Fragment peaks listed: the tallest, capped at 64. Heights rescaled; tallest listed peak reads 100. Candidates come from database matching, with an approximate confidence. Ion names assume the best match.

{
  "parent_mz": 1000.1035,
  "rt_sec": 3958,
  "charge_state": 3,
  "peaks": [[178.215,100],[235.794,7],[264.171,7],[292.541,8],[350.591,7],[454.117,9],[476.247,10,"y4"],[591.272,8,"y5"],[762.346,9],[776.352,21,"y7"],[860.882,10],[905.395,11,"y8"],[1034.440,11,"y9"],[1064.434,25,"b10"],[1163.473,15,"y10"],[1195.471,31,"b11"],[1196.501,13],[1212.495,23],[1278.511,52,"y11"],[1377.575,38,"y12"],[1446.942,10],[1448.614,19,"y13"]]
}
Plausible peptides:
#1 (-17.03)-QVDGDNSHVEMK(+114.04)LAVDEEENADNNTK - 90%
Precursor error: -0.2 ppm | Matched intensity: 54% | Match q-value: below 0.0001 | From protein: Transferrin receptor protein 1 (TFRC, P02786) | Species: Homo sapiens | Stretches of unproven order: Q1-E10, K12-L13, N20-A21, N23-K26

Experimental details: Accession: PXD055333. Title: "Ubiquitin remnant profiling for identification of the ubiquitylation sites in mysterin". Organism(s): Homo sapiens. The sample: strain: HEK293T; material: cells; genotype: mysterin ATPase mutant (K2426A/K2775A) overexpression; extract: K-ε-GG ubiquitin remnant peptide enrichment. The protein sample was treated with trypsin for digestion. Run on Orbitrap Fusion Lumos, fragmented with HCD.